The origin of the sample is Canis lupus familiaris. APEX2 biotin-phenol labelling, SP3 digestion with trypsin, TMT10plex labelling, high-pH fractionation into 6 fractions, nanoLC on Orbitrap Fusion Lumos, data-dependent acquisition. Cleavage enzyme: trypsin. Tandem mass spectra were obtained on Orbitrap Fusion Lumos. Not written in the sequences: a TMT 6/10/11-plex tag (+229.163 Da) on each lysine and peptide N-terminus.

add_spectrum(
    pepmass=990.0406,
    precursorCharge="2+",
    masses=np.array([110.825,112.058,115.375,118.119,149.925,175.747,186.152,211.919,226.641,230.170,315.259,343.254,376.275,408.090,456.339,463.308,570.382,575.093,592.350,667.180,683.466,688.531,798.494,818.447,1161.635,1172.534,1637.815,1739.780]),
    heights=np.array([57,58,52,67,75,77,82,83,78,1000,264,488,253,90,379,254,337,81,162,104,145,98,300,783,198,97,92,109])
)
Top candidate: LINIDFTDPEESK
Chance of being right: 99%
Modified residues: only the fixed ones; Calculated mass: 1978.0665 Da; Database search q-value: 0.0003
Matched peaks:
cleaved tag: 230.170
a1: 315.259
b1: 343.254
y1: 376.275
b2: 456.339
y2: 463.308
b3: 570.382
y3: 592.350
b4: 683.466
b5: 798.494
y5: 818.447
b8: 1161.635